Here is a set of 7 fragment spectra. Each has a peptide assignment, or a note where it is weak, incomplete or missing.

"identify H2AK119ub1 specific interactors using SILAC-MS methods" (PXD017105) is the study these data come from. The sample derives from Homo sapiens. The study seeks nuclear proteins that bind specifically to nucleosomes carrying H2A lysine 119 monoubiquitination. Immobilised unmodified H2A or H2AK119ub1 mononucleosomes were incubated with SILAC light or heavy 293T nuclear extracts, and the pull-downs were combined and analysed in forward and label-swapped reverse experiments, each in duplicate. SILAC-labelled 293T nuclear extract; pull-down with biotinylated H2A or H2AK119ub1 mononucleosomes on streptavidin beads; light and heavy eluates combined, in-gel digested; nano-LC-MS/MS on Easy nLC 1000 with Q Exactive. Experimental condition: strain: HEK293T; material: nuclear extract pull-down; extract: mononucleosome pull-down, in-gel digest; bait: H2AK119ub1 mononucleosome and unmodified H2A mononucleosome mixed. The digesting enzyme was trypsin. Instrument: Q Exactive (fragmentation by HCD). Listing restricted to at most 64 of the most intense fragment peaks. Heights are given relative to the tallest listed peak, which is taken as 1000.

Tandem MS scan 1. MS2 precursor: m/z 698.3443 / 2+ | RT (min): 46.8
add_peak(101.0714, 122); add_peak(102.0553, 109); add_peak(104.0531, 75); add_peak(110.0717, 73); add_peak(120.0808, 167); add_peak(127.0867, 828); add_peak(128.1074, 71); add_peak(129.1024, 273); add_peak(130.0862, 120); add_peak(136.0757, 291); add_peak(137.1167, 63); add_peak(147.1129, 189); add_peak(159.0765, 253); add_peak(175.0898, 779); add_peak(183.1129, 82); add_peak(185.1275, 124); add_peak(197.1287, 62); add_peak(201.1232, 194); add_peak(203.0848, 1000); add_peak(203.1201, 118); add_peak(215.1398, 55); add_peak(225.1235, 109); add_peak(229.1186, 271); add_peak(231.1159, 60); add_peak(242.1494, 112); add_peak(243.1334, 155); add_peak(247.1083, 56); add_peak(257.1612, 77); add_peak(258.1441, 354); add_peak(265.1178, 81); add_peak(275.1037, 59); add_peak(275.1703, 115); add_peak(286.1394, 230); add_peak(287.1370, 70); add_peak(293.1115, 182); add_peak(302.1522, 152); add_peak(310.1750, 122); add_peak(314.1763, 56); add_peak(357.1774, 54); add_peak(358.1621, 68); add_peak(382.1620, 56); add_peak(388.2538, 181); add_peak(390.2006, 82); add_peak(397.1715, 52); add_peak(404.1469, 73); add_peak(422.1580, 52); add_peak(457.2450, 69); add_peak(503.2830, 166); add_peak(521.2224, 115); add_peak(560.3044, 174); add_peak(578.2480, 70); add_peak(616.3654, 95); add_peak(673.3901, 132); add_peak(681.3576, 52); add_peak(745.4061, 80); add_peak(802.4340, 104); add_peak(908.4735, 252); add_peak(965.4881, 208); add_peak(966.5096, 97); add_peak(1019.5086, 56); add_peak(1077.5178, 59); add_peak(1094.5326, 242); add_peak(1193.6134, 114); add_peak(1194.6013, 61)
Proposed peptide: AMVE(cam)YEIDLQK
ID confidence: low
Also possible: AMVEYEID(cam)LQK (very low); AMVEYE(cam)IDLQK (very low)
The doubt is over which residue is modified.
Identified fragments, assuming the first: {"b2": 203.08, "a2": 175.09, "y2-NH3": 258.14, "Imm-Y": 136.08, "y1-H2O": 129.10, "internal ID": 229.12, "y7": 908.47, "y8": 1094.53, "internal VE(cam)": 286.14, "internal ID-CO": 201.12, "y1": 147.11, "internal YE": 293.11, "y3": 388.25, "y4": 503.28, "internal EI": 243.13, "b3": 302.15, "Imm-Q": 101.07, "y1-NH3": 130.09, "internal MV-CO": 203.12, "internal YEID": 521.22, "y2": 275.17, "y9": 1193.61, "internal LQ": 242.15, "internal EI-H2O": 225.12, "Imm-E": 102.06, "y5": 616.37, "internal YE-CO": 265.12, "y6": 745.41, "y2-H2O": 257.16, "Imm-M": 104.05, "internal VE(cam)YE": 578.25, "internal EID": 358.16, "internal MV": 231.12, "internal YE-H2O": 275.10, "y8-NH3": 1077.52, "internal EI-CO": 215.14, "internal DLQ": 357.18}

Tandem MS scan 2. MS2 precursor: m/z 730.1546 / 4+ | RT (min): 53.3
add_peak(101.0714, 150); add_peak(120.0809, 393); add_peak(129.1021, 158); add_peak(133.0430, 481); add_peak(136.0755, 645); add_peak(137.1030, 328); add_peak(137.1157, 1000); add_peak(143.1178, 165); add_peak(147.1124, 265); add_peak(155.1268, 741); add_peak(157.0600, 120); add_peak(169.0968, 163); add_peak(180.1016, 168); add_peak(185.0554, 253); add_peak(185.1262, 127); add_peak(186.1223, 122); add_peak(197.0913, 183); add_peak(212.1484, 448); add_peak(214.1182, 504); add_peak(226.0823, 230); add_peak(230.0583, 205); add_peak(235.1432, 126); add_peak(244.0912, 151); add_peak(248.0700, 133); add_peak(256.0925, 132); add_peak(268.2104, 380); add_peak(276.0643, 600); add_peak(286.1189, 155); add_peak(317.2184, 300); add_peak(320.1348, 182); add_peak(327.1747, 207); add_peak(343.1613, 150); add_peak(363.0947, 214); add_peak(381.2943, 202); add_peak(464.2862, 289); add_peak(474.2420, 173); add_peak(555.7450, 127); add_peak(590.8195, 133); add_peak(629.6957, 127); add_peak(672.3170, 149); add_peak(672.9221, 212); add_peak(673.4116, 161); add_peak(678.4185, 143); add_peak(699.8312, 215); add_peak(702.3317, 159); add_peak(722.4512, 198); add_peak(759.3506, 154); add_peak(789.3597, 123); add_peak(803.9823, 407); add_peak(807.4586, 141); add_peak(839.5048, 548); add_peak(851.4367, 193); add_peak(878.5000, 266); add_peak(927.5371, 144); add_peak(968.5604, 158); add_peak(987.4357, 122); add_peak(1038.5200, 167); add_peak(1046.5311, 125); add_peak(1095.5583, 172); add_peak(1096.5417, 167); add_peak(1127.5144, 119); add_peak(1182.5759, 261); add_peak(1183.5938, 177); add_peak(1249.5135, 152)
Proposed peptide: VNEYK(+8)ENQNIAYVSLR(+10)PAQTTVLIK(+8)
ID confidence: fairly high
Monoisotopic mass: 2916.5919 Da
Residues whose order the peaks leave open: V1-N2, Y4-N9, S14-V22
Identified fragments: {"y1-H2O": 137.12, "y1": 155.13, "Imm-Y": 136.08, "y15++": 839.50, "b2": 214.12, "y14++": 803.98, "y2": 268.21, "internal SLR(+10)P": 464.29, "y12++": 672.92, "y3": 381.29, "y13++": 722.45, "b2-NH3": 197.09, "Imm-Q": 101.07, "b3": 343.16, "b9-NH3++": 555.75, "a2": 186.12, "b9": 1127.51}

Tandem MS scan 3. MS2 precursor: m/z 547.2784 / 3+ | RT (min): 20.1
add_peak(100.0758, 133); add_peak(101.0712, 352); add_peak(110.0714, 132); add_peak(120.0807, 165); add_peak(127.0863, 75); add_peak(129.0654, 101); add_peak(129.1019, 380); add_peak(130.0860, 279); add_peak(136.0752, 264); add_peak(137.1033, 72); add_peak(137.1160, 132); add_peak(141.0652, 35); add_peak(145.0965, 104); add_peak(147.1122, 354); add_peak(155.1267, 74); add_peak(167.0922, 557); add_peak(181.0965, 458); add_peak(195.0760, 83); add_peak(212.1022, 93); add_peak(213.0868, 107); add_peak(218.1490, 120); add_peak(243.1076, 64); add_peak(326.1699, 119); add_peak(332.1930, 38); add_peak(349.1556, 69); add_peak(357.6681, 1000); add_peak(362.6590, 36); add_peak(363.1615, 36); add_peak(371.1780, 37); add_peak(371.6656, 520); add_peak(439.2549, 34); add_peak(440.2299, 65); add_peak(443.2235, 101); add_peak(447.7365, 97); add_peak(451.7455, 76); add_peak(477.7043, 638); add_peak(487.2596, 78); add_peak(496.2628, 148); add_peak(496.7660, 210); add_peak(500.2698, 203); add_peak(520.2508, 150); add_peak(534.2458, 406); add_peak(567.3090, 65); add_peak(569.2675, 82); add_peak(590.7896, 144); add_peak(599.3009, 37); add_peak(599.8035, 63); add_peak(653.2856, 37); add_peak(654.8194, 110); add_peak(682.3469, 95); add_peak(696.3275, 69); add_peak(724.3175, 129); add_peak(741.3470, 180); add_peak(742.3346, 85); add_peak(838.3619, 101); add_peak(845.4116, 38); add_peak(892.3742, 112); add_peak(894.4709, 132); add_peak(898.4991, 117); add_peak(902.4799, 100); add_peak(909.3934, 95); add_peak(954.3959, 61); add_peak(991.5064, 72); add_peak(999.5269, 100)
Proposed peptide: FREDH(cam)PDLIQNAK
ID confidence: very low
Also possible: FRED(cam)HPDLIQNAK (very low); FRE(cam)DHPDLIQNAK (very low)
The doubt is over which residue is modified.
Identified fragments, assuming the first: {"b7++": 477.70, "b5++": 371.67, "b8++": 534.25, "y1-H2O": 129.10, "y1": 147.11, "Imm-Q": 101.07, "y1-NH3": 130.09, "Imm-F": 120.08, "internal H(cam)PDL": 520.25, "b9++": 590.79, "Imm-H": 110.07, "b5-H2O": 724.32, "y2": 218.15, "internal PDL": 326.17, "y8": 898.50, "b10++": 654.82, "y4-NH3": 443.22, "internal PDLIQ": 567.31, "b7": 954.40, "y3": 332.19, "b5-H2O++": 362.66, "internal PDLI": 439.25}

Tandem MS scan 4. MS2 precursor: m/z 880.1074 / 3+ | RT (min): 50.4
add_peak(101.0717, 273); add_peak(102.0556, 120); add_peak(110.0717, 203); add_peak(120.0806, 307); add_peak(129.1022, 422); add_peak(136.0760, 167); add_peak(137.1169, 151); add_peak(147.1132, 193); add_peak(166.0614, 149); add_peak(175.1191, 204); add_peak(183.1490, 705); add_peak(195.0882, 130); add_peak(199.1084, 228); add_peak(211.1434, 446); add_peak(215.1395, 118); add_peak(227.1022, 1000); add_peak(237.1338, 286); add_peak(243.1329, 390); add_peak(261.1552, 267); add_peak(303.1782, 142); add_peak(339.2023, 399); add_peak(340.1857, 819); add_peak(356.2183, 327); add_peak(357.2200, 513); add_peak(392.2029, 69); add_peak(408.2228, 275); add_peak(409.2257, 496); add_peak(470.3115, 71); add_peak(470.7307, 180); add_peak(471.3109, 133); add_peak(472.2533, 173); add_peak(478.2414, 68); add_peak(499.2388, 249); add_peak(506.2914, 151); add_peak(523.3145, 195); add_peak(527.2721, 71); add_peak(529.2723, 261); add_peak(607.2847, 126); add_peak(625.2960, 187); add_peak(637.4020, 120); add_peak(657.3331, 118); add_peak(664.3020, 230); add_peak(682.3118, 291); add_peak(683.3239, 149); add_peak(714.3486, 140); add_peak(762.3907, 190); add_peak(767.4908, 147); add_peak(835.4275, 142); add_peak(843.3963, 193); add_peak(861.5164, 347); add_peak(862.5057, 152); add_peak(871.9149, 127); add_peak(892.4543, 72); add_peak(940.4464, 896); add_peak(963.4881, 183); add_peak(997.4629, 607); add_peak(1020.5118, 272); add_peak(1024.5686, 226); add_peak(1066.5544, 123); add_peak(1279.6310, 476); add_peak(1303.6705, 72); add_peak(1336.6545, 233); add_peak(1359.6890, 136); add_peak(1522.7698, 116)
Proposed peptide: GHTVTEPIQPLE(cam)PELPGEGQPEAR
ID confidence: very low
Also possible: GHTVTE(cam)PIQPLEPELPGEGQPEAR (very low)
The doubt is over which residue is modified.
Identified fragments, assuming the first: {"y9": 940.45, "internal EPI": 340.19, "y12": 1279.63, "internal PIQ": 339.20, "Imm-Q": 101.07, "y1": 175.12, "Imm-H": 110.07, "y8": 843.40, "b6": 625.30, "b9": 963.49, "y9++": 470.73, "y4": 472.25, "b8": 835.43, "b12": 1359.69, "b2": 195.09, "b6-H2O": 607.28, "Imm-E": 102.06, "y6": 657.33, "y10++": 527.27, "b5-H2O": 478.24}

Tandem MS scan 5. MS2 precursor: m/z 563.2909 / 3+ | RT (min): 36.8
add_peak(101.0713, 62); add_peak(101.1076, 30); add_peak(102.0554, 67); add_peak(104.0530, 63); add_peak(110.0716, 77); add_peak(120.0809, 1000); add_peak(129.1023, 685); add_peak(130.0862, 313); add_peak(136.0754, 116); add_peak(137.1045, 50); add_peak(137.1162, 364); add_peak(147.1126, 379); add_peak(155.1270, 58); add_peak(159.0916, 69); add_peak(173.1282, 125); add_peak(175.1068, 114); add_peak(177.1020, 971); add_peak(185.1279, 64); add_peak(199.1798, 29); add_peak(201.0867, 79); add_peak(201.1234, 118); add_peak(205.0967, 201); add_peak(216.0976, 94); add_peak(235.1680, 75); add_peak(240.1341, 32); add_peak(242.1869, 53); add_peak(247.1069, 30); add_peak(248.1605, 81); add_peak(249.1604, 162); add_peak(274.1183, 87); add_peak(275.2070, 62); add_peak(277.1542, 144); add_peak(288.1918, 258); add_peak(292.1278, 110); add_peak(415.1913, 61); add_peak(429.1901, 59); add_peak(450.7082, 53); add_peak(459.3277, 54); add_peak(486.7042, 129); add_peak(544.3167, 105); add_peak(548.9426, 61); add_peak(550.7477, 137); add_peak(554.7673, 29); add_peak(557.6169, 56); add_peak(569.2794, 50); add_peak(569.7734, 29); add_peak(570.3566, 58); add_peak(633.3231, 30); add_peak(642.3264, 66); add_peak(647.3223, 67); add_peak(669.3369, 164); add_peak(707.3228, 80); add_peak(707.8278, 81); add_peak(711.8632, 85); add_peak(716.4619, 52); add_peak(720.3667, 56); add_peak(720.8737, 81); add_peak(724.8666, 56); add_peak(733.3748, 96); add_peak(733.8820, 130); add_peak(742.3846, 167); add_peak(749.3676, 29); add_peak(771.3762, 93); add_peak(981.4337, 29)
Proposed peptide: GFSLLATEDKEALKK plus a calcium ion in place of two protons (+37.947 Da), site not determined
ID confidence: fairly high
Identified fragments: {"Imm-F": 120.08, "a2": 177.10, "y1-H2O": 129.10, "y1": 147.11, "y1-NH3": 130.09, "b2": 205.10, "y13++": 742.38, "b10++": 550.75, "y13-H2O++ M+1": 733.88, "internal SL-CO": 173.13, "internal SL": 201.12, "b3": 292.13, "y13-H2O++": 733.37, "b14++": 771.38, "b3-H2O": 274.12, "b13++ M+1": 707.83, "b13++": 707.32, "internal EA": 201.09, "Imm-E": 102.06, "y11++": 642.33, "internal LA": 185.13, "y2": 275.21, "y5-H2O": 570.36, "p-NH3+++": 557.62, "y4": 459.33, "internal LK": 242.19, "y6": 716.46, "y11-H2O++": 633.32, "Imm-K": 101.11}

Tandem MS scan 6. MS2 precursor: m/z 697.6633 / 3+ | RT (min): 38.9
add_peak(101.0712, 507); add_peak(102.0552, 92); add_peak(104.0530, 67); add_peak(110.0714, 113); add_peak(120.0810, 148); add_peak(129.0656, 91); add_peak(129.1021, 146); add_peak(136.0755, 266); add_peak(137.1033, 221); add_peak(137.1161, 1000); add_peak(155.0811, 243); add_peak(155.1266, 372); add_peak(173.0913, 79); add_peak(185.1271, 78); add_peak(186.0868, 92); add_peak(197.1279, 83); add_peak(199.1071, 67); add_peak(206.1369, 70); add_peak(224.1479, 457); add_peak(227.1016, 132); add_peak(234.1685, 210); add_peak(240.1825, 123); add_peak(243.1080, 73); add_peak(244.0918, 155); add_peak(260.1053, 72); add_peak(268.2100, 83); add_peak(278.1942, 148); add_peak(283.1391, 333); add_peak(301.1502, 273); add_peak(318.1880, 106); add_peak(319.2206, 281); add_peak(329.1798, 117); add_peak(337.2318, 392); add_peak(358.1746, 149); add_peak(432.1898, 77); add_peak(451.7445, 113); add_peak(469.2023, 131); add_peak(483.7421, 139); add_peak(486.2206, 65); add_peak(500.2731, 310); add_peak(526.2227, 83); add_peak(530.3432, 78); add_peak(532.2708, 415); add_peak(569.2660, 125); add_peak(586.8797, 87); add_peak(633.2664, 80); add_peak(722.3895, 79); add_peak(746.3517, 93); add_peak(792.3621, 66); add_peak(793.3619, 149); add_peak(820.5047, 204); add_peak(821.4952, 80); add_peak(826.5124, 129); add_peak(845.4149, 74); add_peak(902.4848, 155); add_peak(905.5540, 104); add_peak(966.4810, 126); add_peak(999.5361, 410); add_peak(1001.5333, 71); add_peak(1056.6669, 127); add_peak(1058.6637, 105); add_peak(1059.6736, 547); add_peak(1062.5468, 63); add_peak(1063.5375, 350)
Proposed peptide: ATQMPEGGQGAPPM(ox)YQLYK(+8)
ID confidence: fairly high
Monoisotopic mass: 2089.9692 Da
Residues whose order the peaks leave open: A1-T2, P5-A11, P13-M14, Y15-L17
Identified fragments: {"y1-H2O": 137.12, "Imm-Q": 101.07, "y8++": 532.27, "y8-CH4SO": 999.54, "y1": 155.13, "y8": 1063.54, "b3-H2O": 283.14, "y8-CH4SO++": 500.27, "b3": 301.15, "Imm-Y": 136.08, "b2-H2O": 155.08, "y7-CH4SO": 902.48, "internal EGG": 244.09, "y7++": 483.74, "internal PEGGQ": 469.20, "y7": 966.48, "y7-CH4SO++": 451.74, "y2": 318.19, "internal PPM(ox)YQL": 746.35, "Imm-E": 102.06, "internal PEGGQG": 526.22, "internal PPM(ox)YQ": 633.27, "y5": 722.39, "b2": 173.09, "b4": 432.19, "internal GGQ": 243.11, "Imm-M": 104.05}

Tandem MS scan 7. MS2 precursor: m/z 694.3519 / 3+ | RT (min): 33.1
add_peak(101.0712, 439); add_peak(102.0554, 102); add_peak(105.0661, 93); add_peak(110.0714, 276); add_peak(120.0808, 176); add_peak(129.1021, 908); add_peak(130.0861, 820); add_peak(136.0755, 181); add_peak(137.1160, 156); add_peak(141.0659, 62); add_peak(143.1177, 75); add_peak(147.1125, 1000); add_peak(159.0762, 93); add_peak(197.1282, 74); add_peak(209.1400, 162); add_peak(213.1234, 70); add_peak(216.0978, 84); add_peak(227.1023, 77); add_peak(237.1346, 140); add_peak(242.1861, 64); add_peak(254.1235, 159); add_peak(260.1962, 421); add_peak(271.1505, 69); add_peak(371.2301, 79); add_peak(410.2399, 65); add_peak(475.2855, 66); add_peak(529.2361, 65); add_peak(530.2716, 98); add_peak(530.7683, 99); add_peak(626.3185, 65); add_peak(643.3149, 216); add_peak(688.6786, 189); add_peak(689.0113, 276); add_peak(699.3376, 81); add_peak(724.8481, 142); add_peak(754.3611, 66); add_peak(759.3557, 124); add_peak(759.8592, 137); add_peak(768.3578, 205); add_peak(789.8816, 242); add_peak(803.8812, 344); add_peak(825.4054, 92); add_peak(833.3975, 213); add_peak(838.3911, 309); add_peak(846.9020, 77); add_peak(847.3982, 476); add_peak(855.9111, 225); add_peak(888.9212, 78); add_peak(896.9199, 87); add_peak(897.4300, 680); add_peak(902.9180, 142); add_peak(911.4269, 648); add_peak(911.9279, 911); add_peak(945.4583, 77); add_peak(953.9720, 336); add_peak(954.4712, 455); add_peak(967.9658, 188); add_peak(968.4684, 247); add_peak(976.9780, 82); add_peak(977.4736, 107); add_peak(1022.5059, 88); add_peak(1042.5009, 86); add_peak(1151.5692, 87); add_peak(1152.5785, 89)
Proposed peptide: NRE(cam)ELGFRPEYSASQLK
ID confidence: very low
Also possible: NREE(cam)LGFRPEYSASQLK (very low)
The doubt is over which residue is modified.
Identified fragments, assuming the first: {"y1": 147.11, "b15++ M+1": 911.93, "y1-H2O": 129.10, "y1-NH3": 130.09, "y15-NH3++": 897.43, "b15++": 911.43, "b14++": 847.40, "Imm-Q": 101.07, "y2": 260.20, "b13++": 803.88, "b14-H2O++": 838.39, "p-NH3+++ M+1": 689.01, "b16++ M+1": 968.47, "b10++": 643.31, "b12++": 768.36, "p-NH3+++": 688.68, "b16++": 967.97, "Imm-Y": 136.08, "Imm-F": 120.08, "b2-NH3": 254.12, "b11++": 724.85, "b15-NH3++": 902.92, "b12-H2O++ M+1": 759.86, "b12-H2O++": 759.36, "Imm-E": 102.06, "b8++ M+1": 530.77, "b8++": 530.27, "internal SA": 159.08, "y9": 1022.51, "b8-NH3": 1042.50, "internal SQ": 216.10, "b5": 699.34, "y3-NH3": 371.23, "internal PE": 227.10, "b2": 271.15, "y4": 475.29, "y2-H2O": 242.19, "internal SA-H2O": 141.07}